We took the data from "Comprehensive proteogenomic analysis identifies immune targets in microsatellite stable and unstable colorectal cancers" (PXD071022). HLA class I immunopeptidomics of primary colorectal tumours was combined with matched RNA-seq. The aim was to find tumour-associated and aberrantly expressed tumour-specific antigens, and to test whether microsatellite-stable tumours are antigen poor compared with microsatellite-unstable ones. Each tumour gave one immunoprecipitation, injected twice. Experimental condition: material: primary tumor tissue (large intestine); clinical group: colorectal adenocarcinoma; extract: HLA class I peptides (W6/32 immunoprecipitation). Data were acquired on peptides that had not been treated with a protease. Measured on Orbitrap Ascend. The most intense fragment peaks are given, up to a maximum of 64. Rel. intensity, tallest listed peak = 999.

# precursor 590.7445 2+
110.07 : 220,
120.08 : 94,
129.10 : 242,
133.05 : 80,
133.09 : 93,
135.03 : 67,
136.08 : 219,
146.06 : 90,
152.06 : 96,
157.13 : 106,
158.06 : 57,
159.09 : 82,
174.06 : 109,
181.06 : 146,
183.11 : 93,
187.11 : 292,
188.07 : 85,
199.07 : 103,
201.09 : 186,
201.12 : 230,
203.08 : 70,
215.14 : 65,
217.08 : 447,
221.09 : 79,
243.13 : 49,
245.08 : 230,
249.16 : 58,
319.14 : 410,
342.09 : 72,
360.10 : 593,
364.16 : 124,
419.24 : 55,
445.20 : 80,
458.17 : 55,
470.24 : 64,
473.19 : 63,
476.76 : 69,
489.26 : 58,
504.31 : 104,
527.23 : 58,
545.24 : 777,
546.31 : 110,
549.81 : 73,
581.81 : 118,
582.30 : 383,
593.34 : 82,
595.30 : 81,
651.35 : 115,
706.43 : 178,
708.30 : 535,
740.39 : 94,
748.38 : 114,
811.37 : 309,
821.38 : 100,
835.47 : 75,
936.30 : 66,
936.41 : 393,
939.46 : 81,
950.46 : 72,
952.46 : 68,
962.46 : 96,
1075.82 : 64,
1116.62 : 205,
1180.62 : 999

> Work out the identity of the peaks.
319.14 (y2 +HY), 545.24 (y4 +PE), 708.30 (y5 +Y), 821.38 (y6 +L), 936.41 (y7 +D), 245.08 (b2 +DE), 360.10 (b3 +D), 473.19 (b4 +L), 527.23 (y4-18), 342.09 (b3-18), 217.08 (a2), 445.20 (a4), 364.16 (PEH internal), 110.07 (H immonium), 136.08 (Y immonium)

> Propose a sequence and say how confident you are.
DEDLYPEHY, probability 99%

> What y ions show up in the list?
y2, y4, y5, y6 and y7.

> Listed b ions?
b2, b3 and b4.

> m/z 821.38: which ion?
Identity of m/z 821.38: y6 - the last 6 residues (LYPEHY), charge 1+.

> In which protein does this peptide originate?
DNA (cytosine-5)-methyltransferase 1 (DNMT1, P26358), residues 965 to 973.